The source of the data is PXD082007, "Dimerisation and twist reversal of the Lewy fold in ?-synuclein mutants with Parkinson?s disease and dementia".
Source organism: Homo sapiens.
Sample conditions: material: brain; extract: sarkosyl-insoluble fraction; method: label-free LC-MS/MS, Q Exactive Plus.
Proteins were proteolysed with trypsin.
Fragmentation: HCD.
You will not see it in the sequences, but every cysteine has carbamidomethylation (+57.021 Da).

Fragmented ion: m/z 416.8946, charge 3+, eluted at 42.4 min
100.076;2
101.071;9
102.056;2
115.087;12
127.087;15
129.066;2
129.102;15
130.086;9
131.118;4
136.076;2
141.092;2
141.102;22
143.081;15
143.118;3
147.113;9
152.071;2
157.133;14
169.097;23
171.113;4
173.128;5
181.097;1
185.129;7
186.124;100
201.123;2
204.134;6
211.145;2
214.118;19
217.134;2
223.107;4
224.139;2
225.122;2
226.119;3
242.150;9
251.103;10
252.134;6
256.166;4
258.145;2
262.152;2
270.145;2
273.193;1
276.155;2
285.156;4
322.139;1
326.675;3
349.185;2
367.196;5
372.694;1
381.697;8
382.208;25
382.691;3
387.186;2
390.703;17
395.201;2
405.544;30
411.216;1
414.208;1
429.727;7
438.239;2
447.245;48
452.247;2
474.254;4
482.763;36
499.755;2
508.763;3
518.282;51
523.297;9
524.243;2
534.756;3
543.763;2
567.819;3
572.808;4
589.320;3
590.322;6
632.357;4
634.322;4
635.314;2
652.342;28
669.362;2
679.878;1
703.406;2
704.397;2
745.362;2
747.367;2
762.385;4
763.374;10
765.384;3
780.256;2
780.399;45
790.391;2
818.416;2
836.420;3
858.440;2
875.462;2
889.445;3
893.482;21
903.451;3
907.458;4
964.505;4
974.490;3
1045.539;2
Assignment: NVAALQERYGK 99%
Bond coverage: 10 of 10
Protein: GRIP1-associated protein 1 (GRIPAP1, Q4V328)
Residues: 150-160
Order not fixed by the main ion series: none
Annotated peaks:
m/z 101.071: imm Q
m/z 102.056: imm E
m/z 115.087: AA-CO internal
m/z 129.102: y1-H2O
m/z 130.086: y1-NH3
m/z 136.076: imm Y
m/z 143.081: AA internal
m/z 143.118: VA-CO internal
m/z 147.113: y1
m/z 157.133: AL-CO internal
m/z 171.113: VA internal
m/z 185.129: AL internal
m/z 186.124: a2
m/z 204.134: y2
m/z 214.118: b2
m/z 242.150: LQ internal
m/z 256.166: AAL internal
m/z 262.152: y4 2+
m/z 285.156: b3
m/z 326.675: y5 2+
m/z 349.185: y3-H2O
m/z 367.196: y3
m/z 381.697: y6-H2O 2+
m/z 390.703: y6 2+
m/z 411.216: precursor-NH3 3+
m/z 414.208: QER internal
m/z 438.239: y7-H2O 2+
m/z 447.245: y7 2+
m/z 452.247: b5-NH3
m/z 474.254: y8-NH3 2+
m/z 482.763: y8 2+
m/z 518.282: y9 2+
m/z 523.297: y4
m/z 567.819: y10 2+
m/z 635.314: y5-NH3
m/z 652.342: y5
m/z 762.385: y6-H2O
m/z 763.374: y6-NH3
m/z 780.399: y6
m/z 893.482: y7
m/z 1045.539: b9